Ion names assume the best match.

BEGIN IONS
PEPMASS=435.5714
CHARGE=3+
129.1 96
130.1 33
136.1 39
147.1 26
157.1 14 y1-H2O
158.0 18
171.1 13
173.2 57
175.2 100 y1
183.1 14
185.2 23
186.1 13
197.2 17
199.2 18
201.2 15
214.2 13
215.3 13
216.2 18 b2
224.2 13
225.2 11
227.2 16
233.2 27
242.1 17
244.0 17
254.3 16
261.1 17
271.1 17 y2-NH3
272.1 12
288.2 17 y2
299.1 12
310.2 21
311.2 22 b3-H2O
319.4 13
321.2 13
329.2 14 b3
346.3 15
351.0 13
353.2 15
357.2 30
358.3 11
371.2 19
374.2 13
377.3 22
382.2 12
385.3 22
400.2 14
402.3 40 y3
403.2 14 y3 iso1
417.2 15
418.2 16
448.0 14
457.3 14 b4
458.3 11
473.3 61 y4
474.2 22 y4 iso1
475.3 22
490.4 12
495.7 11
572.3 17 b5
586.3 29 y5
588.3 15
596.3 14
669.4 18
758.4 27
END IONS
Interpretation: SKLQDM(ox)LANLR
Assignment confidence: 99%
Calculated mass: 1303.6918 Da
Intensity explained: 29%
Source protein: Striatin (Strn, O55106)
Protein's organism: Mus musculus
Measured neutral mass: 1303.692 Da

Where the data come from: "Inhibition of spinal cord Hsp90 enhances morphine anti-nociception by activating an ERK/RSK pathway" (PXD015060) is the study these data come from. The sample originates from Mus musculus. Sample conditions: material: spinal cord lysate; extract: SDS-PAGE gel slice, in-gel trypsin digest. MS instrument: Orbitrap Fusion Lumos. Expect fragment mass errors of up to 0.5 m/z.